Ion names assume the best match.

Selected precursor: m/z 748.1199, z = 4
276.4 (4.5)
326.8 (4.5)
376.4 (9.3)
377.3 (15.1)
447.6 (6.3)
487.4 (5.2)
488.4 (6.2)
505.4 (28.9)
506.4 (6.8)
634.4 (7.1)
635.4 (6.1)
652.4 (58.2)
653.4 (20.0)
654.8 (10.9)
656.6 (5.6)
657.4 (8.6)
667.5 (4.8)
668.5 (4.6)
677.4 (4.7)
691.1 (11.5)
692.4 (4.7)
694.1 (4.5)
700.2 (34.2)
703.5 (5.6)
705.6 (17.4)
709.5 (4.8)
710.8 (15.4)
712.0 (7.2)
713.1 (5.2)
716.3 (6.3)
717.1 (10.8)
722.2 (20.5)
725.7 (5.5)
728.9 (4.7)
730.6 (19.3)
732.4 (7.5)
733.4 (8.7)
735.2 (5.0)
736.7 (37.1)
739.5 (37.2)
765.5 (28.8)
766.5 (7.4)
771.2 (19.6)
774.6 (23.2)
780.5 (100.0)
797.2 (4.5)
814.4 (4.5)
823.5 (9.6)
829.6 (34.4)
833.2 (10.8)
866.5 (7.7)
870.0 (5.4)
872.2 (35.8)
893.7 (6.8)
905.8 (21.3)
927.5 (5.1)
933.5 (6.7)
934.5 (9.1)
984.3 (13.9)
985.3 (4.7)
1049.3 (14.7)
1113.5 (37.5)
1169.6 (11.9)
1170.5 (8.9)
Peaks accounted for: y2 = 276.4; y3 = 377.3; y4 = 505.4; y5 = 652.4; y5^2 = 326.8; y6 = 765.5; y7 = 893.7; b9^2 = 677.4; b15^2 = 1049.3; b16^2 = 1113.5; b17^2 = 1169.6; b17^3 = 780.5; b19^3 = 872.2; b20^3 = 905.8; y4-H2O = 487.4; y5-H2O = 634.4; y4 13C = 506.4; y5 13C = 653.4; y6 13C = 766.5
Ranked matches:
1. VC(cam)DLLK(tmt)EEHPTWDDEQLFQTTR: confident, 99%
PTMs: carbamidomethylation on C2 and a TMT 6/10/11-plex tag on K6
Calculated mass: 2988.4490 Da
Share of listed intensity explained: 45%
Species: Mus musculus

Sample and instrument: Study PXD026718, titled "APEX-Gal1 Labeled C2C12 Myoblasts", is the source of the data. Species: Mus musculus. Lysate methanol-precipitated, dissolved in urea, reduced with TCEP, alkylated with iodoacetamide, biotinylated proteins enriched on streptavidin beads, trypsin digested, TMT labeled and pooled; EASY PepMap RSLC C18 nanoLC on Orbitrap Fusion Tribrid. Sample details: strain: C2C12; material: myoblast cells; treatment: APEX-galectin-1 proximity labeling; extract: streptavidin enrichment of biotinylated proteins. For digestion, trypsin was used. Spectra were acquired by CID fragmentation; the instrument was Orbitrap Fusion. Fragment masses are of low resolution, good to about 0.5 m/z.